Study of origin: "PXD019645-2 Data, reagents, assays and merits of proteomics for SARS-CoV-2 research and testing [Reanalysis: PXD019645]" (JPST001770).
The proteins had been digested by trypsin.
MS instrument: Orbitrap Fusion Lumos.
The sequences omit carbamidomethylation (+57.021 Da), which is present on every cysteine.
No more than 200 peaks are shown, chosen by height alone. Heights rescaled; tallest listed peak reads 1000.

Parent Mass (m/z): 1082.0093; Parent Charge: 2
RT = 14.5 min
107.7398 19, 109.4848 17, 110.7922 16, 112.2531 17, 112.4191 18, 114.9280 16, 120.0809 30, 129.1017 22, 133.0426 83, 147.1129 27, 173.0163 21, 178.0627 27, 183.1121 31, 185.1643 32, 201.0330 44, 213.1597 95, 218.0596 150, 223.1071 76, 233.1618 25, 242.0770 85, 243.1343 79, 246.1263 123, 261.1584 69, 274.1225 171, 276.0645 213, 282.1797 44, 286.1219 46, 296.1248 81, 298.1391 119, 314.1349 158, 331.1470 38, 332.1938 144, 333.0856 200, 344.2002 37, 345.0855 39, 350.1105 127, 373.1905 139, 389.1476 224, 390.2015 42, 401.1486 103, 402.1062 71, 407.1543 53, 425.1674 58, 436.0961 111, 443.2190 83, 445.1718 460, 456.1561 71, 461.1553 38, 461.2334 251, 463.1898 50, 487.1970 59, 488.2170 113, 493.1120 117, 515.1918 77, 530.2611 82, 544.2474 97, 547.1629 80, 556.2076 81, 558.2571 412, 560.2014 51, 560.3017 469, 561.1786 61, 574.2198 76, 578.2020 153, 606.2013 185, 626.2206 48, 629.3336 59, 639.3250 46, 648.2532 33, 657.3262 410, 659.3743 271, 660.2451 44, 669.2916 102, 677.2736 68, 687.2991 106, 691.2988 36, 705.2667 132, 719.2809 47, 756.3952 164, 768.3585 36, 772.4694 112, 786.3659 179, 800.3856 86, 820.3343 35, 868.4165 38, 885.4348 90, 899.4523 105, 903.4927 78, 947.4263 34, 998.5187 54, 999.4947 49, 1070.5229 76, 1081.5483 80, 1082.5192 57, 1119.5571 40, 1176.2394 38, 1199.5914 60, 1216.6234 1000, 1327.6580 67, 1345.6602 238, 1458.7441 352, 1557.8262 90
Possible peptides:
  GCDCLVLEPSEMIVVENAK: 0.99
PTMs: only the fixed ones
Chemical formula: C90H151N23O32S3
Calculated mass: 2162.0058 Da
Mass error: -0.8 ppm
Share of listed intensity explained: 59%
Backbone bonds with an ion: 14 of 18
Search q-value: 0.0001
Stretches of unproven order: G1-C2, S10-E11, M12-I13, N17-A18
Fragment ions:
  1216.62 y11
  560.30 y5
  445.17 int. PSEM
  558.26 int. PSEMI
  657.33 int. PSEMIV
  1458.74 y13
  659.37 y6
  461.23 y4
  1345.66 y12
  389.15 int. DCL
  333.09 b3
  606.20 b5
  314.13 int. EPS
  578.20 a5
  218.06 b2
  332.19 y3
  373.19 int. CLV
  705.27 b6
  493.11 b4
  488.22 int. DCLV
  436.10 int. CDC
  1557.83 y14
  443.22 y4-H2O
  133.04 Imm-C(cam)
  296.12 int. EPS-H2O
  903.49 y8
  677.27 a6
  1327.66 y12-H2O
  1199.59 y11-NH3
  1119.56 y10
  344.20 int. MIV
  147.11 y1
  129.10 y1-H2O